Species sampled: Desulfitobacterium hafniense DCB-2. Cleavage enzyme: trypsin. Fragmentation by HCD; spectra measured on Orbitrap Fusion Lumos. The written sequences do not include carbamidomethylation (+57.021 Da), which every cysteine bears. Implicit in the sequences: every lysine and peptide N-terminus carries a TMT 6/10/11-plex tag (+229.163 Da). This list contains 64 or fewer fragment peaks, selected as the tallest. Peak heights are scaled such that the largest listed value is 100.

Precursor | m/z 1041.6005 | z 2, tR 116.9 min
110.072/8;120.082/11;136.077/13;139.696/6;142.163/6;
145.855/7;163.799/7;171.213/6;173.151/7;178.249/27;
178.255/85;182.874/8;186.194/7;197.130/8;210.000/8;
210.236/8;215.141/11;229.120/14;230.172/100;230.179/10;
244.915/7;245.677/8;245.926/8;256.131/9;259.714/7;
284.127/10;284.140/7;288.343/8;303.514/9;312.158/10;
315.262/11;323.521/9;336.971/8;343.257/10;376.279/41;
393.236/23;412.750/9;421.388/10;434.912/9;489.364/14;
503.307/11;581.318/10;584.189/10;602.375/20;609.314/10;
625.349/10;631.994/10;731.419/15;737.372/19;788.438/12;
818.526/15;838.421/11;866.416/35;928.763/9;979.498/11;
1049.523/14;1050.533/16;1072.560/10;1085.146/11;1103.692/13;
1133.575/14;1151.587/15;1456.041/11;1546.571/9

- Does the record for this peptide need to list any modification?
  Nope.

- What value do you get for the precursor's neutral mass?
  The expression (m/z − 1.00728) × 2 evaluates to 2081.186 Da.

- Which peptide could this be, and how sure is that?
  YSEQEIATLSEILK
Match probability: 99%

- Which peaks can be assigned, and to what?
  376.279 y1
489.364 y2
818.526 y5
1103.692 y8
393.236 b1
609.314 b3
737.372 b4
866.416 b5
979.498 b6
1050.533 b7
1151.587 b8
1133.575 b8-H2O
581.318 a3
838.421 a5
136.077 immonium Y
230.172 cleaved tag

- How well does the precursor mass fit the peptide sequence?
  The mass error is +9.7 ppm, as the calculated m/z is 1041.5904.

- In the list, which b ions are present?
  b1, b3, b4, b5, b6, b7 and b8.